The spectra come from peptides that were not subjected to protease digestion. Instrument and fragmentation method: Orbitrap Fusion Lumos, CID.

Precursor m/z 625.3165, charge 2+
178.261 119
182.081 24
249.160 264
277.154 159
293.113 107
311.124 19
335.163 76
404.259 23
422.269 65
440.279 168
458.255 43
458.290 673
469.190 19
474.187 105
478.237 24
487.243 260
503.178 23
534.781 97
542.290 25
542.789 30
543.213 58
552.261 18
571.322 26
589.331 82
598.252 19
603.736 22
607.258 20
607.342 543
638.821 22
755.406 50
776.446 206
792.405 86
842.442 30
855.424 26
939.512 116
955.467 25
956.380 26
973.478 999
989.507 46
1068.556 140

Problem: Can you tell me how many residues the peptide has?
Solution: 9 residues long.

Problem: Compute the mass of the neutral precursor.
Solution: The value is 1248.618 Da, the product of (m/z − 1.00728) and 2.

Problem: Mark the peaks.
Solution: 182.08 [y1], 249.16 [a2], 277.15 [b2], 293.11 [y2-H2O], 311.12 [y2], 474.19 [y3], 478.24 [y7-H2O^2], 487.24 [y7^2], 534.78 [b8^2], 776.45 [b6], 792.41 [int(PRFVYE)], 939.51 [b7], 955.47 [y7-H2O], 973.48 [y7], 1068.56 [b8]

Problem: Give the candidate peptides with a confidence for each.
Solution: YIPRFVYEY
Reliability: 99%
Close rivals: n/a

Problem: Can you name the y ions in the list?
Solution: y1, y2, y3 and y7.